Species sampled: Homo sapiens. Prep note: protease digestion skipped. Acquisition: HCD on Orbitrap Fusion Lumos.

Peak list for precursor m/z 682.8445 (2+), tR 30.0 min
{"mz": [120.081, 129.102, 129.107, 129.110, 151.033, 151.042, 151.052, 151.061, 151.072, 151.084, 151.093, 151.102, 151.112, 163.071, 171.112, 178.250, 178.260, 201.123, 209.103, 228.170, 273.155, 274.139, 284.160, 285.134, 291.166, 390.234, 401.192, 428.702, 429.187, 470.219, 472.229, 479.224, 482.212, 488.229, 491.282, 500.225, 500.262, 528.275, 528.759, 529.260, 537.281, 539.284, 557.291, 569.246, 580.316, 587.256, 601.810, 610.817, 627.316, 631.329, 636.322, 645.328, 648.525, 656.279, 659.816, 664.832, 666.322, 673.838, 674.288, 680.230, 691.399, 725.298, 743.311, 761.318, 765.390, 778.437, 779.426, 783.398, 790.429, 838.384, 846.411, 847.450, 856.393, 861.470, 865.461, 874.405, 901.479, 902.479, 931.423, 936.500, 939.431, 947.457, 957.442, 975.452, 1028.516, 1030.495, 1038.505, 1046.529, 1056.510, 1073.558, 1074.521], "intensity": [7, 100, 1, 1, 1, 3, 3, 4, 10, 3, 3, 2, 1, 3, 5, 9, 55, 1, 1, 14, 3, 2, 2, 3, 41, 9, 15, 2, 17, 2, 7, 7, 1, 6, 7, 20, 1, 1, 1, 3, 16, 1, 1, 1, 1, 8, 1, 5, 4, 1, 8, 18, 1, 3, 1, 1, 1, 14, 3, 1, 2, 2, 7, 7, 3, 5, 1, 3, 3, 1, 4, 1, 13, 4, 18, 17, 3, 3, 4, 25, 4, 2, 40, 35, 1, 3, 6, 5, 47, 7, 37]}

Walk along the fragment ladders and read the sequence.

For the precursor at m/z 682.8445 in charge state 2+, the neutral mass is 1363.674 Da.

In the y series, reading runs from the C-terminus and begins at water plus a proton (19.018):
y2 163.071: +144.053 = possibly G + S (order not shown)
y3 291.166: +128.095 = K
y4 390.234: +99.068 = V
y5 491.282: +101.048 = T
y7 691.399: +200.117 = possibly L/I + S, or T + V (order not shown)
y8 778.437: +87.038 = S
y9 865.461: +87.024 = S
y10 936.500: +71.039 = A
y11 1073.558: +137.058 = H
Step from the last y ion to MH+: 291.12 = possibly Q + Y (order not shown)

The b series goes from the N-terminus, and its starting value is a proton (1.007):
b? 429.187: +428.180 = a gap (residues unknown)
b? 500.225: +71.038 = A
b? 587.256: +87.031 = S
b? 674.288: +87.032 = S
b? 761.318: +87.030 = S
b? 874.405: +113.087 = L/I
b? 975.452: +101.047 = T
b? 1074.521: +99.069 = V
From the end of the b ladder to the whole peptide (MH+, less water): 272.15 = a gap (residues unknown)

That gives <gap 291.12>HASSSLTVK<gap 144.053>; these steps do not settle the rest. Any L could be I.

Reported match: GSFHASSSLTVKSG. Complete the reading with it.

291.12 Da is GSF, whose residues add up to 291.122.
144.053 Da is SG, whose residues add up to 144.053.
Whole peptide: calculated 1363.673 Da, measured 1363.674.

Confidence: 0.99
Explained peaks: b11-H2O = 1056.51, y3 = 291.17, b10-H2O = 957.44, b11 = 1074.52, b10 = 975.45, y10 = 936.50, b5 = 500.23, b13 2+ = 645.33, y9 = 865.46, b9 = 874.41, b4 = 429.19, y11 2+ = 537.28, a4 = 401.19, prec-H2O 2+ = 673.84, int VK = 228.17, b9-H2O = 856.39, y4 = 390.23, b13-H2O 2+ = 636.32, b6 = 587.26, b10-H2O 2+ = 479.22, b8-H2O = 743.31, imm(F) = 120.08, y11 = 1073.56, y5 = 491.28, b8 = 761.32, a5 = 472.23, b10 2+ = 488.23, y12 2+ = 610.82, a11 = 1046.53, y8 = 778.44, a9 = 846.41, int FH = 285.13, b7 = 674.29, y2 = 163.07, y3-H2O = 273.16, b7-H2O = 656.28, y3-NH3 = 274.14, a10 = 947.46, y7 = 691.40, b9-H2O 2+ = 428.70, b6-H2O = 569.25, b11-H2O 2+ = 528.76, y9-H2O = 847.45, int HA = 209.10, b12 2+ = 601.81, b5-H2O = 482.21, int SL = 201.12, y11-H2O 2+ = 528.28